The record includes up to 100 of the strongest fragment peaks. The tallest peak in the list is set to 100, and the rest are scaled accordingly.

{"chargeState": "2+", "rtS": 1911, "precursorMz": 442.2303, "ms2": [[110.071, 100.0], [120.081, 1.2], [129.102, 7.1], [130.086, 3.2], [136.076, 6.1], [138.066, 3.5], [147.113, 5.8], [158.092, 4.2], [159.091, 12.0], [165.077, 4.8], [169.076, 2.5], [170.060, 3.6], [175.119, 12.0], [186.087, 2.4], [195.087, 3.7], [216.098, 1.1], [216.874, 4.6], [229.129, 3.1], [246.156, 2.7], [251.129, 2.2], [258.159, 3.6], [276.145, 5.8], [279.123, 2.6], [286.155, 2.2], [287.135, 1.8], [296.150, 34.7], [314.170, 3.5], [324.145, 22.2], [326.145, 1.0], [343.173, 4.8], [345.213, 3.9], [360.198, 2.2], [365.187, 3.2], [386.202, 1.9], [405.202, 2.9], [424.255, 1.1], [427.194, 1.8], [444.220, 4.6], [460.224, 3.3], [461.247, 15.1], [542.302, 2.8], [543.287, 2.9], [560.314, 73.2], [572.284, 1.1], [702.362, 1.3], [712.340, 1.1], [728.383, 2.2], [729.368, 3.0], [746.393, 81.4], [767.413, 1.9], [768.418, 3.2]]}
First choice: HWVTNAR (99%)
Intensity explained: 83%; Cleavages seen: 6 of 6; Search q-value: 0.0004; Residues the ladder does not order: none
Peak assignments: H immonium 110.071 | y_1-17 158.092 | W immonium 159.091 | y_1 175.119 | internal NA 186.087 | internal TN 216.098 | y_2-17 229.129 | y_2 246.156 | internal WV-28 258.159 | internal WV 286.155 | internal TNA 287.135 | a_2 296.150 | b_2 324.145 | y_3-17 343.173 | y_3 360.198 | y_6-17^2 365.187 | internal VTNA 386.202 | b_3-18 405.202 | y_4-17 444.220 | y_4 461.247 | y_5-18 542.302 | y_5-17 543.287 | y_5 560.314 | y_6-18 728.383 | y_6-17 729.368 | y_6 746.393

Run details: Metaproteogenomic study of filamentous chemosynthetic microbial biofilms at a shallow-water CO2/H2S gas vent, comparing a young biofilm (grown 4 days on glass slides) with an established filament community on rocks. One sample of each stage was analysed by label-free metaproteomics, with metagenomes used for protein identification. Sample details: organism: microbial mat metagenome (Epsilon- and Gammaproteobacteria); material: filamentous microbial biofilm; setting: shallow-water marine gas vent, about 3 m depth; extract: total protein, Laemmli buffer and urea, in-gel trypsin digest; method: label-free nanoLC-MS/MS, C18, Q Exactive HF, data-dependent acquisition. Peptides were produced with trypsin as the protease.